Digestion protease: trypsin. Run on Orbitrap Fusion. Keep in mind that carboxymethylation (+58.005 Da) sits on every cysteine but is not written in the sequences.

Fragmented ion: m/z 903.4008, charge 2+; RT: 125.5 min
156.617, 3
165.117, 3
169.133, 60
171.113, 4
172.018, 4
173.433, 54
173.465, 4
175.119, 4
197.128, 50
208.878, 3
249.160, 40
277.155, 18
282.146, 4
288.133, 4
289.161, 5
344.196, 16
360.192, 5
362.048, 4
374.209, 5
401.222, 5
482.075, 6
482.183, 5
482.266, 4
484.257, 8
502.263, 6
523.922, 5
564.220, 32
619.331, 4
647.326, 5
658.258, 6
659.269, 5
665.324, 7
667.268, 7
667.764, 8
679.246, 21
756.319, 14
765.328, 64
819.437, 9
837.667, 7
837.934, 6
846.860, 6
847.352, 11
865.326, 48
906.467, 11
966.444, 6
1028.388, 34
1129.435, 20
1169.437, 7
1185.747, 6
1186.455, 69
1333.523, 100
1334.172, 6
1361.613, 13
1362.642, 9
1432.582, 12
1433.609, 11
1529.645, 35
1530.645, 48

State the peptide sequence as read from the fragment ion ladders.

The neutral mass of the precursor (m/z 903.4008, 2+) is 1804.787 Da.

y series, C-terminal residue first, counted from water plus a proton (19.018):
y1 175.119: +156.101 = R
y2 289.161: +114.042 = N
y4 564.220: +275.059 = perhaps C(+58.01) + N (order unknown)
y5 679.246: +115.026 = D
y6 865.326: +186.080 = W
y7 1028.388: +163.062 = Y
y8 1129.435: +101.047 = T
y9 1186.455: +57.020 = G
y10 1333.523: +147.068 = F
y12 1529.645: +196.122 = perhaps P + V (order unknown)
Spacing between the final y ion and MH+: 276.15 = perhaps L/I + Y (order unknown)

b-ion series, N-terminus onward, starting at 1.007 (a proton):
b2 277.155: +276.148 = perhaps L/I + Y (order unknown)
b3 374.209: +97.054 = P

b 374.209 plus y 1333.523 differs from the neutral mass plus two protons by 99.07 = V

Putting the steps together: [276.148 Da]PVFGTYWD[275.059 Da]NR. This is not a full sequence.

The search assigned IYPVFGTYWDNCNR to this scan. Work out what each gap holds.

276.148 Da is IY, whose residues add up to 276.147.
275.059 Da is NC[+58.0055], whose residues add up to 275.058.
Peptide mass: 1804.788 Da (calculated).

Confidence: 0.99
Interpreted peaks: int(PV-CO) 169.133, y1 175.119, int(PV) 197.128, a2 249.160, b2 277.155, y2 289.161, int(PVF) 344.196, int(YPV) 360.192, b3 374.209, int(PVFGT) 502.263, y4 564.220, y10-H2O 2+ 658.258, y10 2+ 667.268, y10 2+ isotope 667.764, y5 679.246, y12-H2O 2+ 756.319, y12 2+ 765.328, y13 2+ 846.860, y6 865.326, y7 1028.388, y8 1129.435, y9-NH3 1169.437, y9 1186.455, y10 1333.523, y12 1529.645, y12 isotope 1530.645